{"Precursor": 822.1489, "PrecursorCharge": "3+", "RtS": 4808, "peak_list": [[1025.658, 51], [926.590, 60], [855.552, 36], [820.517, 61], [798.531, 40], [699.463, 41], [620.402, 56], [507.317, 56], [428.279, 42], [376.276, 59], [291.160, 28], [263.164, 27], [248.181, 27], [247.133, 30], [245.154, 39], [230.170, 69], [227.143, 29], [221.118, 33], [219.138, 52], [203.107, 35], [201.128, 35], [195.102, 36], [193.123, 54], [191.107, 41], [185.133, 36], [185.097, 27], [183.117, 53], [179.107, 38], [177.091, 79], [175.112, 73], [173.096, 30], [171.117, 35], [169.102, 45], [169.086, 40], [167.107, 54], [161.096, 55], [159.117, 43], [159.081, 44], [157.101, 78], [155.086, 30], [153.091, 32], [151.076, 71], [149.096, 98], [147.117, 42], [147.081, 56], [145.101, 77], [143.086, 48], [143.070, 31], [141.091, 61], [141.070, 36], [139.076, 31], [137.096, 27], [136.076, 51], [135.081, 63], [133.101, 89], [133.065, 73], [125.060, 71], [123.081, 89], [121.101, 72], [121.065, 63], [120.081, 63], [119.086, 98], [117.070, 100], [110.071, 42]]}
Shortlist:
  [TMT6plex]-ITVVGVGAVGM[Oxidation]AC[Carbamidomethyl]AISILMK[TMT6plex] (90%)
PTMs: a TMT 6/10/11-plex tag on the N-terminus, oxidation on M11, carbamidomethylation on C13 and a TMT 6/10/11-plex tag on K20; Molecular formula: C103[13C]8H196N24[15N]2O29S3; Mass error: +8.8 ppm; Explained intensity: 16%; Protein's organism: Mus musculus; Precursor neutral mass: 2463.425 Da; Order taken from the database: I1-G5, G10-I15, S16-I17
Peak assignments: 376.276 is y1, 507.317 is y2, 620.402 is y3, 820.517 is y5, 699.463 is b5, 798.531 is b6, 855.552 is b7, 926.590 is b8, 1025.658 is b9, 230.170 is whole tag

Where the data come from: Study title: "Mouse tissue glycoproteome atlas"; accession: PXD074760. Derived from Mus musculus. RIPA lysis, acetone precipitation, reduction/alkylation, trypsin digestion, TMT11plex labelling per tissue (5 male, 5 female, pooled reference), ZIC-HILIC glycopeptide enrichment; nanoLC on Aurora column, Orbitrap Exploris 240, positive DDA, stepped HCD for glycopeptides. The digestion used trypsin. Tandem mass spectra were obtained on Orbitrap Exploris 240 by means of HCD fragmentation.